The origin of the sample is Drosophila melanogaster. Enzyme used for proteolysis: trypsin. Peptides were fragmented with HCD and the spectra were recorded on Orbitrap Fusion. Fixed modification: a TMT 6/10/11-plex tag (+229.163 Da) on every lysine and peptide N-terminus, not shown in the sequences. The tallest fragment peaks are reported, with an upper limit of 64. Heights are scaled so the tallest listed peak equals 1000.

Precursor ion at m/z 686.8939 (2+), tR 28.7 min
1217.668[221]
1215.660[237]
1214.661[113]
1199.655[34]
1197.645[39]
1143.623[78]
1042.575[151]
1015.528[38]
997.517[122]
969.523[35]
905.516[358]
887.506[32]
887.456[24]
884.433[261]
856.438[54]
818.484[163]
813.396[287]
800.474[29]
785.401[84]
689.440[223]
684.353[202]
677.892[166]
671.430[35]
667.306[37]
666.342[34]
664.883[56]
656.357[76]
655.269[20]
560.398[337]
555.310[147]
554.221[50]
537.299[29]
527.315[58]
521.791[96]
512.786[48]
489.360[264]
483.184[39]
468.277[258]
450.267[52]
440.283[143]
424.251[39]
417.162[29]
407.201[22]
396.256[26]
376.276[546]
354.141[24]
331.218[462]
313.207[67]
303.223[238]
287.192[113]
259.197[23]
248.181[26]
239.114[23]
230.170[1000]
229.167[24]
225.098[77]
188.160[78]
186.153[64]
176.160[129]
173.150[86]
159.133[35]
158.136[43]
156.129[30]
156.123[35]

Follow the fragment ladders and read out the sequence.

Converting the precursor at m/z 686.8939 (2+) to neutral mass gives 1371.773 Da.

y series from the C-terminal end, starting value H2O + H+ (19.018):
y1 376.276: +357.258 = K(+229.16)
y2 489.360: +113.084 = L/I
y3 560.398: +71.038 = A
y4 689.440: +129.042 = E
y5 818.484: +129.044 = E
y6 905.516: +87.032 = S
y7 1042.575: +137.059 = H
Whole peptide (MH+) minus the last y ion: 330.21 = T with the terminal +229.16

b ions read from the N-terminal end; the starting point is a proton (1.007):
b1 331.218: +330.211 = T with the terminal +229.16
b2 468.277: +137.059 = H
b3 555.310: +87.033 = S
b4 684.353: +129.043 = E
b5 813.396: +129.043 = E
b6 884.433: +71.037 = A
b7 997.517: +113.084 = L/I
How far from the last b ion to MH+ minus water? 357.25 = K(+229.16)

Matched to THSEEALK, 1371.776 Da calc. The masses do not tell L from I, so that choice is not read from the ladders.

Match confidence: 99%
Peaks accounted for: 225.098 [internal HS], 230.170 [tag ion], 303.223 [a1], 331.218 [b1], 354.141 [internal HSE], 376.276 [y1], 407.201 [b5++], 417.162 [internal SEEA], 440.283 [a2], 450.267 [b2-H2O], 468.277 [b2], 483.184 [internal HSEE], 489.360 [y2], 512.786 [y7-H2O++], 521.791 [y7++], 527.315 [a3], 537.299 [b3-H2O], 555.310 [b3], 560.398 [y3], 656.357 [a4], 666.342 [b4-H2O], 671.430 [y4-H2O], 677.892 [p-H2O++], 684.353 [b4], 689.440 [y4], 785.401 [a5], 800.474 [y5-H2O], 813.396 [b5], 818.484 [y5], 856.438 [a6], 884.433 [b6], 887.506 [y6-H2O], 905.516 [y6], 969.523 [a7], 997.517 [b7], 1042.575 [y7]